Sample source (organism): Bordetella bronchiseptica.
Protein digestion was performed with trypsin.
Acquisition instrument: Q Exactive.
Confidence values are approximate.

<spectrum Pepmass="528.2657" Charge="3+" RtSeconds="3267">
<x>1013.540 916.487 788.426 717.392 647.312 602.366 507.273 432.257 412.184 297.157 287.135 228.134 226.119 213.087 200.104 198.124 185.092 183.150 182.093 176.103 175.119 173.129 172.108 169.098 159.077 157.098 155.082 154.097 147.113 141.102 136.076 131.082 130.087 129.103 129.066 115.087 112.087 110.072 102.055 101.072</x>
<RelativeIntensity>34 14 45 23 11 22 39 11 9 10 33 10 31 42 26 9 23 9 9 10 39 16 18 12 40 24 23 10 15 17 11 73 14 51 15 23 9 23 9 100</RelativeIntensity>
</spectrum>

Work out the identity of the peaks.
{"y(1)": 175.119, "y(3)": 432.257, "y(5)": 602.366, "y(6)": 717.392, "y(7)": 788.426, "y(8)": 916.487, "y(9)": 1013.540, "y(9)++": 507.273, "b(2)": 159.077, "b(3)": 287.135, "a(2)": 131.082, "internal-QAP": 297.157, "internal-QAPD": 412.184, "Imm-Q": 101.072, "Imm-E": 102.055, "Imm-R-NH3": 112.087}

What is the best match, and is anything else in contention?
SAQAPDPQADAVKER
P(correct): 99%

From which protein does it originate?
Probable thiol:disulfide interchange protein DsbC (dsbC, Q7WEL4), residues 66 to 80.

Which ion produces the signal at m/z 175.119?
The peak at m/z 175.119 is y(1): the last residue (R), charge 1+.

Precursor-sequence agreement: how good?
That is an error of +0.4 ppm, since the calculated m/z is 528.2655.